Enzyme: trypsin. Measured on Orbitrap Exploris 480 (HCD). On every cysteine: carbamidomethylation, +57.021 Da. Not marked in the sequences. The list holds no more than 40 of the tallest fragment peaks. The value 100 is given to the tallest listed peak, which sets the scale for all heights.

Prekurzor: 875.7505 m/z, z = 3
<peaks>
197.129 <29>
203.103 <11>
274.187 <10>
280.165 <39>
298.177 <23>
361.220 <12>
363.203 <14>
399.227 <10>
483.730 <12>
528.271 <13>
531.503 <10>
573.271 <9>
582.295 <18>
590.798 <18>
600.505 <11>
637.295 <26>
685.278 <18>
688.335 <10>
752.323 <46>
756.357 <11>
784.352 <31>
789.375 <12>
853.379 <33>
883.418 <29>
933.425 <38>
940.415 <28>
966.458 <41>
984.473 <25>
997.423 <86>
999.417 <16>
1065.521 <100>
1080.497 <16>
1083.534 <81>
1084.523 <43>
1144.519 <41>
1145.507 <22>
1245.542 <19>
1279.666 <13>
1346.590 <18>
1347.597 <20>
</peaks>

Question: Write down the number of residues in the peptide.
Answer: A total of 24 residues.

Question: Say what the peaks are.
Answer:
274.187  y2
361.220  y3
637.295  y5
752.323  y6
853.379  y7
940.415  y8
997.423  y9
1245.542  y11
1346.590  y12
685.278  b6
784.352  b7
883.418  b8
984.473  b9
1083.534  b10
590.798  b11^2+
1279.666  b12
789.375  y7-CH4SO
933.425  y9-CH4SO
1080.497  y10-CH4SO
966.458  b9-H2O
483.730  b9-H2O^2+
1065.521  b10-H2O
203.103  a2
756.357  a7
197.129  int VP
280.165  int TVP-H2O
298.177  int TVP
399.227  int PVTT
1347.597  y12 13C

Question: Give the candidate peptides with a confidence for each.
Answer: TESETHVVTVPVTTFGSTN(+0.98)M(+15.99)ESVR - 0.99

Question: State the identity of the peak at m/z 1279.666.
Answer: The identity of the m/z 1279.666 peak is b12: the first 12 residues (TESETHVVTVPV), charge 1+.

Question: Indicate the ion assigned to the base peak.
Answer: m/z 1065.521 represents b10-H2O, namely the first 10 residues (TESETHVVTV), charge 1+ after loss of water.

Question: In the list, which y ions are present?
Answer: y2, y3, y5, y6, y7, y8, y9, y11 and y12.

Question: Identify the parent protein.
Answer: Cytosolic-abundant heat soluble protein 3 (CAHS3, J7M3T1, Ramazzottius varieornatus), residues 77 to 100.